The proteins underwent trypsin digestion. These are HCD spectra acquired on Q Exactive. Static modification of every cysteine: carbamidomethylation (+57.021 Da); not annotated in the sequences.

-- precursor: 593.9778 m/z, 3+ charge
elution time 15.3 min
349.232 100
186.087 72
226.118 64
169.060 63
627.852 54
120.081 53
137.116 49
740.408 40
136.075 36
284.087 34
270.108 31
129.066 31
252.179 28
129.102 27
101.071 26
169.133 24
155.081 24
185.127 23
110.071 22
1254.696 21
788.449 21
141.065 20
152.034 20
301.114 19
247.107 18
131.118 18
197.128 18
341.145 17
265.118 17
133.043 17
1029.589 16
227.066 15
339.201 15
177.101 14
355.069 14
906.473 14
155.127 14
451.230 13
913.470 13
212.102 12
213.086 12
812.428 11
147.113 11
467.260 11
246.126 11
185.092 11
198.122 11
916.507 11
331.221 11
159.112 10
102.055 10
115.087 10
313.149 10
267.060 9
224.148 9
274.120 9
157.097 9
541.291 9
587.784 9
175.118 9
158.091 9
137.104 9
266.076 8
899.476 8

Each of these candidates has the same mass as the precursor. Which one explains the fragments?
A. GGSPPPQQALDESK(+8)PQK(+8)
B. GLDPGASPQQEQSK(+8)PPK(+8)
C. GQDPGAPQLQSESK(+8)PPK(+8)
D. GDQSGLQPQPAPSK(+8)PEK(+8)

C, namely GQDPGAPQLQSESK(+8)PPK(+8). Looking at matched b and y ions, we get 1 for A, 4 for B, 12 for C and 3 for D.

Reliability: 99%
Annotation:
ion	m/z
y3	349.23
b2	186.09
internal PGA	226.12
b2-NH3	169.06
y11++	627.85
y1-H2O	137.12
y14++	740.41
b3-NH3	284.09
internal DPG	270.11
y2	252.18
immonium Q	101.07
y11	1254.70
y7	788.45
b3	301.11
internal QDP	341.15
y9	1029.59
internal PQL	339.20
y1	155.13
internal PGAPQ	451.23
internal PQLQ	467.26
y8	916.51
y3-H2O	331.22
immonium E	102.06
y3++	175.12
a2	158.09
y8-NH3	899.48